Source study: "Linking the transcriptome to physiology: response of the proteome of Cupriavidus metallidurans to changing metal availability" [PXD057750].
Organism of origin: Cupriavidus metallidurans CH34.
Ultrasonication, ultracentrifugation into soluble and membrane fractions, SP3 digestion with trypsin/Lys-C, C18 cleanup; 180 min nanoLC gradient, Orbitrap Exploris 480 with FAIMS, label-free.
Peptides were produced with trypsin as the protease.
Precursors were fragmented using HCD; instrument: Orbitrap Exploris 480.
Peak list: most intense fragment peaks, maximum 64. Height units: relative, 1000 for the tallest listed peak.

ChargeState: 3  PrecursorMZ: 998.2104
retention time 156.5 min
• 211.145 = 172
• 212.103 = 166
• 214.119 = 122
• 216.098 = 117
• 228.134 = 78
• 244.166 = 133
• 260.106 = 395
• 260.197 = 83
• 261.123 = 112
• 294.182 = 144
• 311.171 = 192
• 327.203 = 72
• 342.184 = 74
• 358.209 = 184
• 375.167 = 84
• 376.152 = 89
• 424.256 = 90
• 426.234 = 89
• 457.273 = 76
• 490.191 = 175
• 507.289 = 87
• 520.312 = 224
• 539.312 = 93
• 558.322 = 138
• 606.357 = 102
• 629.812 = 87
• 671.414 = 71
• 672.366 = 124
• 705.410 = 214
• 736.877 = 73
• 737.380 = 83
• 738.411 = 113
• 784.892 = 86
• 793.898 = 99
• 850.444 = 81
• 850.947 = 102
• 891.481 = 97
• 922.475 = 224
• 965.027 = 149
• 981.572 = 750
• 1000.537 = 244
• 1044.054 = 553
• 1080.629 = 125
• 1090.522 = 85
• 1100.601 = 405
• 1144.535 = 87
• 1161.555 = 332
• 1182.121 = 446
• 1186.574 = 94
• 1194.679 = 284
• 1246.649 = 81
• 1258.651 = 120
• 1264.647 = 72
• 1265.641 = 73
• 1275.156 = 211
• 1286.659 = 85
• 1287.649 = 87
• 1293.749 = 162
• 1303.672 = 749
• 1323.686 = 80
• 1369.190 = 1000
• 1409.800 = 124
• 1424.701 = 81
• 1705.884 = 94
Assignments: y2 +PK (244.166) | y3 +N (358.209) | y4 +V (457.273) | y5 +T (558.322) | y6 +L (671.414) | y9 +PNV (981.572) | y10 +V (1080.629) | y11 +N (1194.679) | y12 +V (1293.749) | b2 +NP (212.103) | b3 +Y (375.167) | b4 +D (490.191) | b9 (1090.522) | b10 +A (1161.555) | b11(2+) +P (629.812) | b13(2+) +IT (736.877) | b14(2+) +N (793.898) | b15(2+) +L (850.444) | y6-H2O(2+) (327.203) | b10-NH3 (1144.535) | b14-H2O(2+) (784.892) | internal-NVP (311.171) | internal-PYD (376.152) | internal-PNVL (424.256) | internal-PITN (426.234) | b13(2+) 13C (737.380) | b15(2+) 13C (850.947)
Suggested sequence: NPYDPIKDFAPITNLVNVPNVLTVNPK - 99%
Theoretical neutral mass: 2991.6070 Da | Precursor error: +0.8 ppm | Share of listed intensity explained: 35% | Cleavages seen: 17 of 26 | Taxon: Cupriavidus metallidurans | Measured neutral mass: 2991.609 Da